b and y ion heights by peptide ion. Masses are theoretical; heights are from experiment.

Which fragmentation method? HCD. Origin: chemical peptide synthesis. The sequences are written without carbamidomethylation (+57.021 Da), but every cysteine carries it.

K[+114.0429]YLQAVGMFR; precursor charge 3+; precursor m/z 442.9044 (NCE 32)
136.074[700] <imm Y>; 175.119[1100] <y1>; 260.150[100] <b3^2>; 305.163[1400] <y5^2>; 322.187[1100] <y2>;
324.179[200] <b4^2>; 406.208[1200] <b2>; 453.228[700] <y3>; 510.249[10000] <y4>; 519.293[1801] <b3>;
609.318[2400] <y5>; 647.351[1000] <b4>; 680.355[1899] <y6>; 718.388[1899] <b5>; 808.413[300] <y7>

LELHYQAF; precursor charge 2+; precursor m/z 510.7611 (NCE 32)
166.086[10000] <y1>; 237.123[2600] <y2>; 243.134[1899] <b2>; 392.703[700] <b6^2>; 428.222[100] <b7^2>;
493.277[1899] <b4>; 528.245[300] <y4>; 656.340[1899] <b5>; 665.304[300] <y5>; 778.388[800] <y6>;
784.399[3000] <b6>; 855.436[1899] <b7>; 907.431[500] <y7>

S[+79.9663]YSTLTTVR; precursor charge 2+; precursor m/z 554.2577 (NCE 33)
175.119[3000] <y1>; 274.187[700] <y2>; 295.187[200] <y5^2>; 331.069[1300] <b2>; 375.235[2300] <y3>;
418.101[400] <b3>; 476.283[10000] <y4>; 589.367[8701] <y5>; 690.414[7300] <y6>; 777.446[6001] <y7>;
940.510[300] <y8>

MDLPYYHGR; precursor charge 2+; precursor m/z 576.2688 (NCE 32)
175.119[400] <y1>; 232.140[700] <y2>; 247.075[6499] <b2>; 348.167[400] <y5^2>; 360.159[800] <b3>;
369.199[1400] <y3>; 396.693[7900] <y6^2>; 453.235[1600] <y7^2>; 457.212[100] <b4>; 532.263[2700] <y4>;
695.326[2800] <y5>; 792.379[10000] <y6>; 905.463[800] <y7>; 1020.490[800] <y8>

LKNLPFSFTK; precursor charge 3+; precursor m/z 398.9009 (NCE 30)
147.113[3899] <y1>; 178.618[300] <b3^2>; 198.118[300] <y3^2>; 241.634[500] <y4^2>; 242.186[400] <b2>;
248.160[6001] <y2>; 356.229[4199] <b3>; 363.695[4399] <y6^2>; 395.229[3301] <y3>; 469.313[6099] <b4>;
482.261[10000] <y4>; 566.366[900] <b5>; 629.329[3999] <y5>; 713.434[800] <b6>; 726.382[6299] <y6>;
839.466[900] <y7>

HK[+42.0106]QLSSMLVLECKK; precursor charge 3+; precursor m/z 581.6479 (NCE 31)
147.113[2900] <y1>; 275.208[900] <y2>; 308.172[1400] <b2>; 318.677[500] <b5^2>; 339.186[1801] <y5^2>;
388.720[1500] <y6^2>; 435.238[2200] <y3>; 436.230[1600] <b3>; 445.262[800] <y7^2>; 484.255[600] <b8^2>;
549.314[1600] <b4>; 564.281[3501] <y4>; 677.365[10000] <y5>; 723.378[3999] <b6>; 776.433[7700] <y6>;
854.419[5200] <b7>; 889.518[3601] <y7>; 967.503[3601] <b8>

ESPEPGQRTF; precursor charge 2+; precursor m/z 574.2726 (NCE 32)
166.086[200] <y1>; 217.082[1000] <b2>; 353.188[3000] <y6^2>; 423.235[100] <y3>; 466.235[1700] <y8^2>;
551.294[100] <y4>; 608.315[600] <y5>; 705.368[10000] <y6>; 834.410[500] <y7>; 931.463[2900] <y8>

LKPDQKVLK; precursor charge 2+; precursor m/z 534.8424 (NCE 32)
147.113[600] <y1>; 242.186[2700] <b2>; 260.197[300] <y2>; 359.265[200] <y3>; 405.248[300] <b7^2>;
414.253[3701] <y7^2>; 478.300[1100] <y8^2>; 487.360[200] <y4>; 615.419[800] <y5>; 730.446[300] <y6>;
809.488[400] <b7>; 827.499[10000] <y7>

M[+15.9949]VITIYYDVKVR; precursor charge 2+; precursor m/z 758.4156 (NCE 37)
175.119[3501] <y1>; 247.111[8701] <b2>; 274.187[800] <y2>; 360.195[6001] <b3>; 390.224[200] <y6^2>;
402.282[1300] <y3>; 461.243[900] <b4>; 471.756[400] <y7^2>; 501.351[8901] <y4>; 578.822[200] <y9^2>;
616.378[1801] <y5>; 779.441[3899] <y6>; 942.504[9302] <y7>; 1055.588[4299] <y8>; 1156.636[10000] <y9>;
1269.720[5200] <y10>; 1368.789[300] <y11>

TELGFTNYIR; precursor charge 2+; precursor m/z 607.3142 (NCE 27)
175.119[600] <y1>; 231.098[10000] <b2>; 288.203[400] <y2>; 344.182[1300] <b3>; 401.203[600] <b4>;
407.216[500] <y6^2>; 451.266[400] <y3>; 492.269[2400] <y8^2>; 548.271[200] <b5>; 565.309[1000] <y4>;
666.357[3201] <y5>; 813.425[2000] <y6>; 870.447[8501] <y7>; 983.531[7202] <y8>; 1112.573[100] <y9>

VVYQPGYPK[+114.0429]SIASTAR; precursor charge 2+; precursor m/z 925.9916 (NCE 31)
175.119[200] <y1>; 199.144[2800] <b2>; 246.156[300] <y2>; 362.207[1400] <b3>; 434.236[300] <y4>;
490.266[800] <b4>; 505.273[500] <y5>; 522.793[3201] <y9^2>; 604.325[800] <y10^2>; 618.357[300] <y6>;
632.836[100] <y11^2>; 681.362[7300] <y12^2>; 705.389[900] <y7>; 807.404[300] <b7>; 947.527[400] <y8>;
1044.580[6602] <y9>; 1207.643[500] <y10>; 1264.664[1200] <y11>; 1361.717[10000] <y12>; 1489.776[300] <y13>;
1652.839[300] <y14>